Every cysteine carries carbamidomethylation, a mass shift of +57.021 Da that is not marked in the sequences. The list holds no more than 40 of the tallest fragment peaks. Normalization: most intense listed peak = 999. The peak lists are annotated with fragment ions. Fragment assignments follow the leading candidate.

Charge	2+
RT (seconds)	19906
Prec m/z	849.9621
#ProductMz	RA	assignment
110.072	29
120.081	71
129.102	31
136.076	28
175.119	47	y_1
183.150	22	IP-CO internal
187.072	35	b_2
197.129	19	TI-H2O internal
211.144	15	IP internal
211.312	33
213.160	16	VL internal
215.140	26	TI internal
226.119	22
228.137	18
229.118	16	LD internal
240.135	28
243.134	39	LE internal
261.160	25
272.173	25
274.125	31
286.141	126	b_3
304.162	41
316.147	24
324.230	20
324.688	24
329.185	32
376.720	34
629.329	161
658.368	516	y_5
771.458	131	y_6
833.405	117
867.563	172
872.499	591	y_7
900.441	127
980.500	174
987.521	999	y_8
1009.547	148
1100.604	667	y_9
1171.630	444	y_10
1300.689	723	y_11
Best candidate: DAVLEALDTIPSLWR - high
Modified residues: none
Formula: C77H123N19O24
Theoretical neutral mass: 1697.8988 Da
Mass error: +6.4 ppm
Matched intensity: 76%
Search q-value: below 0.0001
Precursor neutral mass: 1697.910 Da
Order not shown by the fragments: D1-A2, P11-W14

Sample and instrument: The study covers Homo sapiens and Toxoplasma gondii RH. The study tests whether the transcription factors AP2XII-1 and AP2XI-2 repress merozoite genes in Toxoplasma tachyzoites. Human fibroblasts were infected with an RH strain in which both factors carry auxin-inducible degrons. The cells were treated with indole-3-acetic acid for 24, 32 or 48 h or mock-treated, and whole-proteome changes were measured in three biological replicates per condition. The protease here was trypsin. Instrument = Q Exactive HF.